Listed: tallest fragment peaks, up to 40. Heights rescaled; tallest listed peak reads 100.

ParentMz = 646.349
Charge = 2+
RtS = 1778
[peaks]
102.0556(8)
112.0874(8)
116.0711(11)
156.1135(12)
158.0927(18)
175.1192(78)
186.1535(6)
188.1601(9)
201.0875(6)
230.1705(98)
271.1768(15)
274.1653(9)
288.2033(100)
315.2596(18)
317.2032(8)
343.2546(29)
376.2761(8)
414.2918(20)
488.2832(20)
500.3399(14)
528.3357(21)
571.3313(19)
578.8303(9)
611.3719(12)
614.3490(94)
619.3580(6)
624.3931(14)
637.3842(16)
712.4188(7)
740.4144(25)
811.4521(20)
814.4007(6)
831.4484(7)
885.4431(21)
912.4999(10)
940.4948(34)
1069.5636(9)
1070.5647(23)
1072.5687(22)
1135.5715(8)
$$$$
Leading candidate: [+229.1629]-LANM[+15.9949]EAEIR [firm]
Monoisotopic mass: 1290.6805 Da
Bonds covered: 6 of 8
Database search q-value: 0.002
Protein match: Mannose-binding protein A (Mbl1, P39039)
Position in protein: 96-104
Species: Mus musculus
What each peak is: 288.2033 y2, 230.1705 whole tag, 614.3490 p-64^2, 175.1192 y1, 940.4948 b7-64, 343.2546 b1, 740.4144 b5-64, 885.4431 y8-64, 528.3357 b3, 811.4521 b6-64, 414.2918 b2, 488.2832 y4, 315.2596 a1, 158.0927 y1-17, 271.1768 y2-17, 500.3399 a3, 611.3719 b4-64, 112.0874 imm(R-17), 102.0556 imm(E), 814.4007 y7-64

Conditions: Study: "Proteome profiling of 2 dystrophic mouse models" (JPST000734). Sample source (organism): Mus musculus. Protease for the digest: trypsin. Peptides were fragmented with HCD and the spectra were recorded on Q Exactive.